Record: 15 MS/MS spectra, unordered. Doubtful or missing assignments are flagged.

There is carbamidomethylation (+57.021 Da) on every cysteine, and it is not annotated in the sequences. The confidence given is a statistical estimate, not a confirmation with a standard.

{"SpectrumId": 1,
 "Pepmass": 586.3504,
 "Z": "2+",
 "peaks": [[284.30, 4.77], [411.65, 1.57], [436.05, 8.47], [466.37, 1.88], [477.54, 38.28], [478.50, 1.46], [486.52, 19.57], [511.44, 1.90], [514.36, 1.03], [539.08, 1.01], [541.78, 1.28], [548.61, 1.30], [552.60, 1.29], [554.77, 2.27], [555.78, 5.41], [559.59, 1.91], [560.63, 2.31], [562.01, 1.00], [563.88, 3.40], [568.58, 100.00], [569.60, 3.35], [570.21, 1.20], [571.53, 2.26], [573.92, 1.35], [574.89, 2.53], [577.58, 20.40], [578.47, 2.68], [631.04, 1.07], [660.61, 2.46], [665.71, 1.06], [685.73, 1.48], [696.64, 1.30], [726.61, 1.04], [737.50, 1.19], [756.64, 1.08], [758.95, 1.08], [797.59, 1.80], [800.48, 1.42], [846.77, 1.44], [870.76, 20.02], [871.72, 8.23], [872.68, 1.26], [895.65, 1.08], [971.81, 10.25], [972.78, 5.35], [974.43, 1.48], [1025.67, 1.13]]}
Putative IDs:
#1 VTTPIATDILK 0.90
Error: +0.2 ppm
Bond coverage: 3 of 10
Order not shown by the fragments: V1-T2, P4-I5, A6-K11
Assigned peaks:
mz,ion
477.54,y9-H2O^2+
577.58,parent-H2O^2+
870.76,y8
486.52,y9^2+
971.81,y9
436.05,y8^2+
871.72,y8 M+1
972.78,y9 M+1
284.30,b3-H2O
660.61,y6
571.53,y5-H2O

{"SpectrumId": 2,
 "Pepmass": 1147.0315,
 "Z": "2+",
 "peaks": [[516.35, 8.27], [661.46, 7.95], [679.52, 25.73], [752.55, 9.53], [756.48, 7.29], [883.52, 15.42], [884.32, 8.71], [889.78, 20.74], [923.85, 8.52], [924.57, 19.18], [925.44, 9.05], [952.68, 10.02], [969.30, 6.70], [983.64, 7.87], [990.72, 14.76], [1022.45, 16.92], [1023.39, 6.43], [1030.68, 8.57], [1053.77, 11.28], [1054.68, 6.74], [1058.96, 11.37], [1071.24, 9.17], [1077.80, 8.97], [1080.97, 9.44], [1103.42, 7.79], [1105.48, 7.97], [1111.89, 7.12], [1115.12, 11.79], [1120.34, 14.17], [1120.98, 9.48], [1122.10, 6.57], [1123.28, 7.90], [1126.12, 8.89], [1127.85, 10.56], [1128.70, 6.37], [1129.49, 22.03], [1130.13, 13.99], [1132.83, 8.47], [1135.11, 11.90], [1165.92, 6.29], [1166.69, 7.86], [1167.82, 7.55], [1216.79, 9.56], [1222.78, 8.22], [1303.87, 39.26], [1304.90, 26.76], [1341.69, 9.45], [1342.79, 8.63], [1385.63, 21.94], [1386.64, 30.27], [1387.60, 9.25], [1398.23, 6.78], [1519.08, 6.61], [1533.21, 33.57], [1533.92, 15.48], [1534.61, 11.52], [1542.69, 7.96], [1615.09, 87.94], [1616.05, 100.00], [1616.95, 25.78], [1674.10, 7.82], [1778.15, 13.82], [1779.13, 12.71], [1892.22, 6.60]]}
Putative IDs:
#1 DTGELYPDVSYTTVDAYLDR 0.90
Error: +2.2 ppm
Bond coverage: 7 of 19
Order not shown by the fragments: D1-L5, P7-V9, T13-V14, D15-R20
Assigned peaks:
mz,ion
1616.05,y14 M+1
1615.09,y14
1303.87,y11
1304.90,y11 M+1
679.52,b6
889.78,y15^2+
990.72,b9
1778.15,y15
1779.13,y15 M+1
1053.77,y9
952.68,y8
1216.79,y10
752.55,y6
1341.69,b12
1080.97,y19-H2O^2+
1077.80,b10
1342.79,b12 M+1
516.35,b5
1222.78,b11-H2O
661.46,b6-H2O
1054.68,y9 M+1

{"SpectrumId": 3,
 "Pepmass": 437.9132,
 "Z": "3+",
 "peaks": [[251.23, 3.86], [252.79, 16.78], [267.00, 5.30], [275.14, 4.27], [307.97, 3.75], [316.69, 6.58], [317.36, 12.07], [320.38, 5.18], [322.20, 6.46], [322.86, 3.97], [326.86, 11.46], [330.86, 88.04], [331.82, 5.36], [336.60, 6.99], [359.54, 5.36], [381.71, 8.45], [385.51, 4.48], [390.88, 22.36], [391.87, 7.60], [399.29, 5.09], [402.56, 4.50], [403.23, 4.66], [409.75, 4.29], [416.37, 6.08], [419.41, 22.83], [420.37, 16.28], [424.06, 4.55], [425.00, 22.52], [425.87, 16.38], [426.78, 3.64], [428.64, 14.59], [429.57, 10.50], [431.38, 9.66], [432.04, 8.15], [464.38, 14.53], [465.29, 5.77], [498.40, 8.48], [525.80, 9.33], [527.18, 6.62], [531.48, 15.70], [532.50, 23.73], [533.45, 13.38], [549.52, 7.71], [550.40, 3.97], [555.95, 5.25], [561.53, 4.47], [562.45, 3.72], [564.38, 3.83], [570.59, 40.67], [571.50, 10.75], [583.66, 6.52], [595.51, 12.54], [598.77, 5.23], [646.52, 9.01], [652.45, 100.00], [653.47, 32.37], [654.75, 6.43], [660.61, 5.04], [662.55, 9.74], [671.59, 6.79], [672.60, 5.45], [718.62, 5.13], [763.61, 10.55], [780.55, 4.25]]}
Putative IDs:
#1 IHPALQGMFGLK 0.99
Error: +0.7 ppm
Bond coverage: 7 of 11
Order not shown by the fragments: I1-H2, P3-A4, G10-K12
Assigned peaks:
mz,ion
652.45,y6
330.86,b6^2+
653.47,y6 M+1
532.50,b5
419.41,b4
425.00,b8^2+
390.88,y7^2+
531.48,y10^2+
464.38,y4
595.51,y5
317.36,y3
326.86,y6^2+
498.40,b9^2+
432.04,parent-H2O^3+
465.29,y4 M+1
320.38,a3
660.61,b6
780.55,y7
251.23,b2

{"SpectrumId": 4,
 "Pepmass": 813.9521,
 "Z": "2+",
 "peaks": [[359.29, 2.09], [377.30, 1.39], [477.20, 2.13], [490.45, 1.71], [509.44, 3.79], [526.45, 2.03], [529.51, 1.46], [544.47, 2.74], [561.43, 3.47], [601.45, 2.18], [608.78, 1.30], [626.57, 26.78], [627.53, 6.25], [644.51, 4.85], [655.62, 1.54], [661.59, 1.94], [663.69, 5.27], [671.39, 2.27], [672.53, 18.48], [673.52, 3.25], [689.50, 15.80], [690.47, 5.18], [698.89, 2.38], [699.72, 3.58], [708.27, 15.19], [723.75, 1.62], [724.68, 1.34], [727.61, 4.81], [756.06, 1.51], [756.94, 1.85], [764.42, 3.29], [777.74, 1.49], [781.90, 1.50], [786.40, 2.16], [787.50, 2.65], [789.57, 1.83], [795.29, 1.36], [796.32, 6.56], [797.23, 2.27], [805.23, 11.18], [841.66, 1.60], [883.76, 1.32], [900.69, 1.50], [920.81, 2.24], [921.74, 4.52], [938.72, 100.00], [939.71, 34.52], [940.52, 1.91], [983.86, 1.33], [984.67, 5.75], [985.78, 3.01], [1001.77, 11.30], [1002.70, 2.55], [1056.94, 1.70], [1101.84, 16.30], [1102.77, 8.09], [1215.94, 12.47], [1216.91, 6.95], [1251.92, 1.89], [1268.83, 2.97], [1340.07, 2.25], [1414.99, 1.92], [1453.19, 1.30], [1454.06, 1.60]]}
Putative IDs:
#1 VLAQNYPNTPGLAIR 0.99
Error: +0.4 ppm
Bond coverage: 8 of 14
Order not shown by the fragments: V1-L2, A3-Q4, P7-N8, G11-L12, A13-R15
Assigned peaks:
mz,ion
938.72,y9
939.71,y9 M+1
626.57,y6
672.53,b6-NH3
1101.84,y10
689.50,b6
708.27,y13^2+
1215.94,y11
1001.77,b9
805.23,parent-H2O^2+
1102.77,y10 M+1
1216.91,y11 M+1
627.53,y6 M+1
984.67,b9-NH3
690.47,b6 M+1
727.61,y7
921.74,y9-NH3
509.44,b5-NH3
673.52,b6-NH3 M+1
985.78,b9-NH3 M+1
1268.83,b12
1002.70,b9 M+1
671.39,b6-H2O
920.81,y9-H2O
359.29,y3
526.45,b5
529.51,y5

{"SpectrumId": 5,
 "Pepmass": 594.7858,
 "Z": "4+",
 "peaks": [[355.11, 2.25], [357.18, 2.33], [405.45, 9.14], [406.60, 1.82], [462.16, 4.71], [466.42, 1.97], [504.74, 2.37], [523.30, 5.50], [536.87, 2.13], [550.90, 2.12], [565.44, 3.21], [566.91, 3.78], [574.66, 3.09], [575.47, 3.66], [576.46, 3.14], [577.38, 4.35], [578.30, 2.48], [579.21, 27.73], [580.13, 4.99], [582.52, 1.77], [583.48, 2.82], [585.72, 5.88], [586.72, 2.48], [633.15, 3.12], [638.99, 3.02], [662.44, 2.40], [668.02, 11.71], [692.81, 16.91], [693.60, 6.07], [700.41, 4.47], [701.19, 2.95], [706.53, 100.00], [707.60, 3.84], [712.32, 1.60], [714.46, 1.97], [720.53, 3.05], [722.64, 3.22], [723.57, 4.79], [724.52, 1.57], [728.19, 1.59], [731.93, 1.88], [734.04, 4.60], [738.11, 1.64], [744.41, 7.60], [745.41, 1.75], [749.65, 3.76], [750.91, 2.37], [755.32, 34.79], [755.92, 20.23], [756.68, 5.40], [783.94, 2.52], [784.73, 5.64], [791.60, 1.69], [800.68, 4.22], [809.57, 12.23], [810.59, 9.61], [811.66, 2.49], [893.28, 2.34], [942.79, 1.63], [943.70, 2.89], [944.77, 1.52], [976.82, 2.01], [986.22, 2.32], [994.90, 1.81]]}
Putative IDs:
#1 LM(ox)DSEWSKPEYGKPFVFGDK 0.99
Error: -0.1 ppm
Bond coverage: 6 of 19
Order not shown by the fragments: M2-D3, S4-K8, P9-E10, Y11-K13, P14-F15, V16-K20
Assigned peaks:
mz,ion
755.32,y19^3+
579.21,y10^2+
692.81,y12^2+
809.57,y7
668.02,y17^3+
405.45,y7^2+
565.44,y5

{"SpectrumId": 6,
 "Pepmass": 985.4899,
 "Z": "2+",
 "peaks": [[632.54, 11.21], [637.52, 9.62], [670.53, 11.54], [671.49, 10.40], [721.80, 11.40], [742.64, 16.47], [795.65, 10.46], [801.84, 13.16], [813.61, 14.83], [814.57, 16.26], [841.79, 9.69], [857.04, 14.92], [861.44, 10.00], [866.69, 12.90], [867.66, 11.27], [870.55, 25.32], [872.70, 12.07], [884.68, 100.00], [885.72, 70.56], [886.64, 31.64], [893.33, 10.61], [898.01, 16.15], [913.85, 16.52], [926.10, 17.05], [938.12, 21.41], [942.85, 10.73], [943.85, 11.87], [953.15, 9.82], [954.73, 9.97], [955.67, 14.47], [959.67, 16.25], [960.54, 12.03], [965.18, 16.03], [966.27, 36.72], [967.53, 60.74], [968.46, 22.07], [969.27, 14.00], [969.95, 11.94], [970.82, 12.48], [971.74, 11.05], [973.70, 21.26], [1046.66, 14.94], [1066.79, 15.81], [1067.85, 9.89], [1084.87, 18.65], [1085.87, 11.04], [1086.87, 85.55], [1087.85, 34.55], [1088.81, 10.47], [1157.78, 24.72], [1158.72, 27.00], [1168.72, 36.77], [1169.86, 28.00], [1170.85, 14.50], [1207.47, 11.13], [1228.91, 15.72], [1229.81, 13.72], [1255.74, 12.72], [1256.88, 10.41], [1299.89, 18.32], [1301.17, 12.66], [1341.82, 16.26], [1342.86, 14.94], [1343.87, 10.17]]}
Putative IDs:
#1 AEIDEIAAAVPEEEVAGTR 0.90
Error: +0.6 ppm
Bond coverage: 5 of 18
Order not shown by the fragments: A1-I6, V10-E13, E14-R19
Assigned peaks:
mz,ion
884.68,b9
1086.87,y10
885.72,b9 M+1
1087.85,y10 M+1
1157.78,y11
1299.89,y13
742.64,b7
1228.91,y12
813.61,b8
1229.81,y12 M+1
632.54,y6
795.65,b8-H2O
671.49,b6

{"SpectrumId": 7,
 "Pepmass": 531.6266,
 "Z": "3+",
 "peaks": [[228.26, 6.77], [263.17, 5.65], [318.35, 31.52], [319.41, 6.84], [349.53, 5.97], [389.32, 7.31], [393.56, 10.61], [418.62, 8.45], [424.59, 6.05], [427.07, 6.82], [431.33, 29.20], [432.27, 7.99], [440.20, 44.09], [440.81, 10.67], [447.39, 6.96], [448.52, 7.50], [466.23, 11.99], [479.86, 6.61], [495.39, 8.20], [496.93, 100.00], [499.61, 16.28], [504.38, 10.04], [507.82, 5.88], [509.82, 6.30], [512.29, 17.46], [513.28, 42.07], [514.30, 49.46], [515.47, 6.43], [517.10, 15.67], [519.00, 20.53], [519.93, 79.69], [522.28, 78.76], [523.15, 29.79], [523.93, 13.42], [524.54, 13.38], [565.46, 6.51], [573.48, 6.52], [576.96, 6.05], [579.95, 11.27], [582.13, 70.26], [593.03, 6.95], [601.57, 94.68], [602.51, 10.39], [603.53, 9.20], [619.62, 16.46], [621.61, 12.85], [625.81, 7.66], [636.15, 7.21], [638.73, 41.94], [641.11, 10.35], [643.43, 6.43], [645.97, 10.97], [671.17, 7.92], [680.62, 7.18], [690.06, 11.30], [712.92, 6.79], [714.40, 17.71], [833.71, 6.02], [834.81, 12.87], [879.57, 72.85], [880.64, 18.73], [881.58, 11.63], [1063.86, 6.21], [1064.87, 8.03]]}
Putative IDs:
#1 NPTPAPTEALAVLNGK 0.99
Error: +0.6 ppm
Bond coverage: 7 of 15
Order not shown by the fragments: N1-T3, P4-E8, N14-K16
Assigned peaks:
mz,ion
496.93,b10^2+
601.57,y6
879.57,b9
582.13,b12^2+
440.20,b9^2+
638.73,b13^2+
318.35,y3
431.33,y4
880.64,b9 M+1
714.40,y7
499.61,y10-H2O^2+
393.56,y8^2+
602.51,y6 M+1
641.11,y13^2+
432.27,y4 M+1
1063.86,b11

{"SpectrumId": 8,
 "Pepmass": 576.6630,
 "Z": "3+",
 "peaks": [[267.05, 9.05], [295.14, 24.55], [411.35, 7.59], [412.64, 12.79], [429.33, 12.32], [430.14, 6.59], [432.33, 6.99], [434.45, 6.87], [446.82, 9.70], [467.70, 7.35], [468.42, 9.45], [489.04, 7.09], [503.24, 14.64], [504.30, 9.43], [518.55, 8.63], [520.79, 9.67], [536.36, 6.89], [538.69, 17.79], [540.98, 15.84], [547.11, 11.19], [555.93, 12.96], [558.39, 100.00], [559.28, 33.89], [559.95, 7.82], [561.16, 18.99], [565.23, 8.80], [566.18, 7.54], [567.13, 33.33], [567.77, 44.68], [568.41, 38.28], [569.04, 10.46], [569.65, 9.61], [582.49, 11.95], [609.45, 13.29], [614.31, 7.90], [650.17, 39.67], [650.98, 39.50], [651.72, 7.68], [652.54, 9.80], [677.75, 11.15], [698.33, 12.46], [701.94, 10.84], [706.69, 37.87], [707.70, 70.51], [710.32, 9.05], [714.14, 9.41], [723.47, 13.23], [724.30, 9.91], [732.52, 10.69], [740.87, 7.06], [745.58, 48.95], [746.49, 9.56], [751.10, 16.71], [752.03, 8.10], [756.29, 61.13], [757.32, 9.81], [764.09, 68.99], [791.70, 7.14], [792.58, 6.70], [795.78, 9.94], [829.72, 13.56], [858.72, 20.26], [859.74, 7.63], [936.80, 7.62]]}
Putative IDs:
#1 LLQNIPIAAAANEVYK 0.90
Error: +3.1 ppm
Bond coverage: 5 of 15
Order not shown by the fragments: L1-I5, P6-A8, A11-Y15
Assigned peaks:
mz,ion
503.24,b10^2+
723.47,y6
582.49,b5
467.70,b9^2+
791.70,b15^2+
432.33,b8^2+

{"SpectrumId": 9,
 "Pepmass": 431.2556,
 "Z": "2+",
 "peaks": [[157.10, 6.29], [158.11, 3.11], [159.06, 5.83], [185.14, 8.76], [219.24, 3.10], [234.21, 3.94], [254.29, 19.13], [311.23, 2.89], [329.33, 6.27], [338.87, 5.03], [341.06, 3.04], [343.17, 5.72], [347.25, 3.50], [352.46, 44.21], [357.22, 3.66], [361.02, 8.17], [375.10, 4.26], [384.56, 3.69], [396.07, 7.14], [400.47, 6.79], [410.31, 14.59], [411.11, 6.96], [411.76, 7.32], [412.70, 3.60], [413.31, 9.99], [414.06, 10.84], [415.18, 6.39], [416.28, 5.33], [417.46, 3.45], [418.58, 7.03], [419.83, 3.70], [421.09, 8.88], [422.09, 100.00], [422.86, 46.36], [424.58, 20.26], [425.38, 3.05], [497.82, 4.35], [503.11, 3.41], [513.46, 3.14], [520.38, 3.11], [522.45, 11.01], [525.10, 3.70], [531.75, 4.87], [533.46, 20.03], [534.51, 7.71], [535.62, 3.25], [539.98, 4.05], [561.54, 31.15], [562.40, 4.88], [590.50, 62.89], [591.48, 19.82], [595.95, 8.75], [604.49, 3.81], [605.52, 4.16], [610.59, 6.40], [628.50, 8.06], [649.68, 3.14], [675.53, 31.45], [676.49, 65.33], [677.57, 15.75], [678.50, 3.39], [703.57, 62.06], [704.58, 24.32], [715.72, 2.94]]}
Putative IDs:
#1 ASLGVSLSK 0.99
Error: -0.1 ppm
Bond coverage: 5 of 8
Order not shown by the fragments: A1-S2, V5-S6, S8-K9
Assigned peaks:
mz,ion
422.09,parent-H2O^2+
590.50,y6
703.57,y7
352.46,y7^2+
704.58,y7 M+1
533.46,y5
591.48,y6 M+1
254.29,b3-H2O
410.31,b5-H2O
628.50,b7
534.51,y5 M+1
159.06,b2
234.21,y2
347.25,y3
311.23,b4-H2O

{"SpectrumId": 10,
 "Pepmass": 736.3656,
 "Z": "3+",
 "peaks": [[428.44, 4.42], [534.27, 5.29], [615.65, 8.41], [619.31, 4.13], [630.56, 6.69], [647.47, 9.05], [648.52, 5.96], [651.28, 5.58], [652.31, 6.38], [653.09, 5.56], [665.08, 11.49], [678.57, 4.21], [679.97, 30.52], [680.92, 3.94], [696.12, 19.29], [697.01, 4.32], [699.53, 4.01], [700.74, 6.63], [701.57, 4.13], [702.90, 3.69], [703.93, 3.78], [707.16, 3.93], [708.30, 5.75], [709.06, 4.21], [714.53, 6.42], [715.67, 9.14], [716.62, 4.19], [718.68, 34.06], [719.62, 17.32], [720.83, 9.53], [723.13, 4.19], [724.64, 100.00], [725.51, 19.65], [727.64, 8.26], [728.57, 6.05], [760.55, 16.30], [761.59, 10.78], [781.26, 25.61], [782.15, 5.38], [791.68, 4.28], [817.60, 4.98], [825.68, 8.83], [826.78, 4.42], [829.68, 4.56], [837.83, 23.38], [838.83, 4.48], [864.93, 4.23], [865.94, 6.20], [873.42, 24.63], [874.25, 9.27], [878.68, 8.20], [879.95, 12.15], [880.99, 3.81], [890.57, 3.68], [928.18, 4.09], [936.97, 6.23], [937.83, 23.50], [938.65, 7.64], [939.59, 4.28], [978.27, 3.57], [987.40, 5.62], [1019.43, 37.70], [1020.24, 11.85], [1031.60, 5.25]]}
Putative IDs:
#1 GIYEAILGSGDEFPPM(ox)RPGGK 0.90
Error: +1.0 ppm
Bond coverage: 8 of 20
Order not shown by the fragments: G1-I2, G10-K21
Assigned peaks:
mz,ion
724.64,y14^2+
1019.43,y19^2+
679.97,y19^3+
781.26,y15^2+
873.42,y17^2+
937.83,y18^2+
837.83,y16^2+
696.12,y13^2+
760.55,b7
647.47,b6
652.31,y12^2+
534.27,b5

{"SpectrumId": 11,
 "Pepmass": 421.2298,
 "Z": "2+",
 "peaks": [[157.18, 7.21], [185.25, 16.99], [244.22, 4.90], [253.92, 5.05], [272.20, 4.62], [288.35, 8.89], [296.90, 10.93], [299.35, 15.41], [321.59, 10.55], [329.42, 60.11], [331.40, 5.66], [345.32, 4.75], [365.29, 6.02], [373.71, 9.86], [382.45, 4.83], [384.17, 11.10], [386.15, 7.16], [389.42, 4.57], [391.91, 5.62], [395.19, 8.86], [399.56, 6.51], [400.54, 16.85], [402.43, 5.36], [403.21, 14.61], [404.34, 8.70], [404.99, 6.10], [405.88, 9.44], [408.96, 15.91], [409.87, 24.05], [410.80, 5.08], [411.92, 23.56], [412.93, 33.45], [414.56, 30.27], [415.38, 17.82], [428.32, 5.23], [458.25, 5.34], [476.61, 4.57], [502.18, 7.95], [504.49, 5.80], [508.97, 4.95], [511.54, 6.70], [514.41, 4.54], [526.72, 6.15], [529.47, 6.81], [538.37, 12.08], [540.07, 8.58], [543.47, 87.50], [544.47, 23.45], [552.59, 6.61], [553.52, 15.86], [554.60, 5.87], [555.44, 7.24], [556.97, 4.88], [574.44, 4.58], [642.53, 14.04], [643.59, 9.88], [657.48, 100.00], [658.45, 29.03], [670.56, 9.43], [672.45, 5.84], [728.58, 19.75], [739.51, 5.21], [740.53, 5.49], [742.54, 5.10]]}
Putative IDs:
#1 IANPDVGR 0.85
Error: -0.4 ppm
Bond coverage: 4 of 7
Order not shown by the fragments: P4-D5, V6-R8
Assigned peaks:
mz,ion
657.48,y6
543.47,y5
329.42,y6^2+
658.45,y6 M+1
544.47,y5 M+1
728.58,y7
185.25,b2
299.35,b3
511.54,b5
331.40,y3
428.32,y4-H2O

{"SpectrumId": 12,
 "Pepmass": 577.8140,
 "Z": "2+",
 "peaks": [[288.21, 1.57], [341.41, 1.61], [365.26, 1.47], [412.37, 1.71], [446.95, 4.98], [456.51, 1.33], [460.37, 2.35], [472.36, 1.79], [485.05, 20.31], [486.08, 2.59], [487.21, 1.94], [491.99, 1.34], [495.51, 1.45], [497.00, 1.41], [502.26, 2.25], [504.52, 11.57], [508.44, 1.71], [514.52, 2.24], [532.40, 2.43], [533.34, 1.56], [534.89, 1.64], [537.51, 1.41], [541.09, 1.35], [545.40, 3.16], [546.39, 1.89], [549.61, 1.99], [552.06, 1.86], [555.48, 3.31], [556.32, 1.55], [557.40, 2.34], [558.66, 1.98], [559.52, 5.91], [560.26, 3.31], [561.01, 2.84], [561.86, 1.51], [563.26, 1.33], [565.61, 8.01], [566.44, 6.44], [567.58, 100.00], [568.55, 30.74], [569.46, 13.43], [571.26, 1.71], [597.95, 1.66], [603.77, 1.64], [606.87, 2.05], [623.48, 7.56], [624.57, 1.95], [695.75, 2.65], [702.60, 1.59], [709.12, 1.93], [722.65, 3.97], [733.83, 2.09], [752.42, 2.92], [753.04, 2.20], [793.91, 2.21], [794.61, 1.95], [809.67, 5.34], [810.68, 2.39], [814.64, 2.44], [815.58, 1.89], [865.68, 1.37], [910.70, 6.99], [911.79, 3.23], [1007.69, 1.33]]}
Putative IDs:
#1 FPTSVYATIR 0.99
Error: +0.2 ppm
Bond coverage: 5 of 9
Order not shown by the fragments: F1-P2, A7-R10
Assigned peaks:
mz,ion
504.52,y9^2+ or a5
623.48,y5
910.70,y8
809.67,y7
722.65,y6
911.79,y8 M+1
532.40,b5
810.68,y7 M+1
460.37,y4
514.52,b5-H2O
624.57,y5 M+1

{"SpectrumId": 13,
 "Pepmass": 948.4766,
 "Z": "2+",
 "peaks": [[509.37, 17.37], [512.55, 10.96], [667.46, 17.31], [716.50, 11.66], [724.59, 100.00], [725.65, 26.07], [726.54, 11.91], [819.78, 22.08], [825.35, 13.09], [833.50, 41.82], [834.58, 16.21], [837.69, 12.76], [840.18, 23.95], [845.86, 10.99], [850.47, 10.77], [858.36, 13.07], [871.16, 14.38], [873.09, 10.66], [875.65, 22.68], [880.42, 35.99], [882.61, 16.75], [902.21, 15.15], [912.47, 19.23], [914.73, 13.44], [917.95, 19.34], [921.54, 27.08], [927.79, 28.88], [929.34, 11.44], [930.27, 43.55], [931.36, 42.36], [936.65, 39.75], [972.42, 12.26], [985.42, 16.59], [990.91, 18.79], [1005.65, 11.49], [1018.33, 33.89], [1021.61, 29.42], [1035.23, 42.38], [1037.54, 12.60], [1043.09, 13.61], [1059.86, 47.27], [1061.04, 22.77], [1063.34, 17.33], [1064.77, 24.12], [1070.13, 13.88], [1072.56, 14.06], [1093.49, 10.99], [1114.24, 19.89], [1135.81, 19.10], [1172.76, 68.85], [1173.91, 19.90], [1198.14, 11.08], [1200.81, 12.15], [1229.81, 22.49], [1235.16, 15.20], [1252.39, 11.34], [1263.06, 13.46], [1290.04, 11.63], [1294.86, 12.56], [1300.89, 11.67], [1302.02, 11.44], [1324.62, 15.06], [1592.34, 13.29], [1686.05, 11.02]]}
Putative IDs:
#1 (ac)-M(ox)ESAAADVIILGASGFTGK 0.90
Error: +2.1 ppm
Bond coverage: 6 of 18
Order not shown by the fragments: M1-V8, G15-K19
Assigned peaks:
mz,ion
724.59,y8
1172.76,b11
1059.86,b10
833.50,b8
725.65,y8 M+1
1061.04,b10 M+1
1229.81,b12
1173.91,b11 M+1
509.37,y5
667.46,y7
834.58,b8 M+1
837.69,y9
1300.89,b13
716.50,b7-H2O
1302.02,b13 M+1

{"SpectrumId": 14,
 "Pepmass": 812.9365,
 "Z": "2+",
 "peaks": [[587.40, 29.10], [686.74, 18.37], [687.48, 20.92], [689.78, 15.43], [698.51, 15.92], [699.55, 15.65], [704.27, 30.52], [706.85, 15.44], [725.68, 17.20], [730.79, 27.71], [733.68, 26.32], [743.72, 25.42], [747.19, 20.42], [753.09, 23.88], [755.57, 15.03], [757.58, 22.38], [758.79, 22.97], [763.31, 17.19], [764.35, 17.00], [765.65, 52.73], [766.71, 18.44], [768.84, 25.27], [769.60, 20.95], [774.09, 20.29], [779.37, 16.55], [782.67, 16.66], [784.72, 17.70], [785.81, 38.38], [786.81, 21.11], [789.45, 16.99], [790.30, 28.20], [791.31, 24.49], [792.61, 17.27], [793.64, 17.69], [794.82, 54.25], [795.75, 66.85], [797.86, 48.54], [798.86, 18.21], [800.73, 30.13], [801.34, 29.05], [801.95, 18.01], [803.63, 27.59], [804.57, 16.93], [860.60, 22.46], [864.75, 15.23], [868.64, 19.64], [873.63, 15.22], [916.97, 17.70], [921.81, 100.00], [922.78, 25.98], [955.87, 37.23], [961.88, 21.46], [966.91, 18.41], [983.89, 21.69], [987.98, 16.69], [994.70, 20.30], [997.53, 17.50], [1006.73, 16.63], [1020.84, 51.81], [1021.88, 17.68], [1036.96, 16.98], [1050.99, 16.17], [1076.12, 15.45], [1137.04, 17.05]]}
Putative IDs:
#1 EFNDVVGVTGFVLTK 0.80
Assigned peaks:
mz,ion
921.81,y9
765.65,y7
1020.84,y10
704.27,b6
587.40,b5-H2O
922.78,y9 M+1
860.60,b8
687.48,b6-NH3
766.71,y7 M+1
1021.88,y10 M+1
864.75,y8

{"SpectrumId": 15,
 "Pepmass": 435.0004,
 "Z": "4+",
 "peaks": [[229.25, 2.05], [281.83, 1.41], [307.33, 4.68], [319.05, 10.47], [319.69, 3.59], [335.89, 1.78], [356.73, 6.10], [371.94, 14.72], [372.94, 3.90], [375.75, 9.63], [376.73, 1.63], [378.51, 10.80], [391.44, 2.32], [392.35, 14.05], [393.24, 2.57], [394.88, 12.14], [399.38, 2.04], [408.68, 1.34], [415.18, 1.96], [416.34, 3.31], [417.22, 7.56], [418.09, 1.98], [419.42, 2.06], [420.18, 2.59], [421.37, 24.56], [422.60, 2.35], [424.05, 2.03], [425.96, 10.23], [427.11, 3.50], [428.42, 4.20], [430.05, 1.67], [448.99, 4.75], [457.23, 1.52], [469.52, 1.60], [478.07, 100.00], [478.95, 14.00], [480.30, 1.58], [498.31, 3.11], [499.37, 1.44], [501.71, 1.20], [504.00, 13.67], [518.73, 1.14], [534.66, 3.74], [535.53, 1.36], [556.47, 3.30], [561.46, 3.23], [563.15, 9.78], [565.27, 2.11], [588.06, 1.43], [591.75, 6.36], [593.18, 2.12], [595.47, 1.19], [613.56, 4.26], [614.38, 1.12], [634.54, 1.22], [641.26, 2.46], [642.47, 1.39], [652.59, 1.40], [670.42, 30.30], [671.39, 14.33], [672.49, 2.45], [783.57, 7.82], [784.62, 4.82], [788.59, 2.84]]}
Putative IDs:
#1 LDIDVGGIIVPHVHPR 0.99
Error: -0.5 ppm
Bond coverage: 7 of 15
Order not shown by the fragments: L1-D2, I3-V5, P11-R16
Assigned peaks:
mz,ion
478.07,y8^2+
670.42,b7
421.37,y7^2+
371.94,y6^2+
671.39,b7 M+1
392.35,b8^2+ or y3-NH3
504.00,y14^3+
394.88,y11^3+
319.05,y8^3+
563.15,y10^2+
375.75,y10^3+
783.57,b8
784.62,b8 M+1
448.99,b9^2+
613.56,b6
534.66,y9^2+
556.47,b5
229.25,b2
614.38,b6 M+1

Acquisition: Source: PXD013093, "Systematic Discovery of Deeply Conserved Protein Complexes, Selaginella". Species of origin: Selaginella moellendorffii. Digestion of the proteins employed trypsin. The instrument was Orbitrap Fusion Lumos. MS2 resolution: low (0.5 m/z tolerance).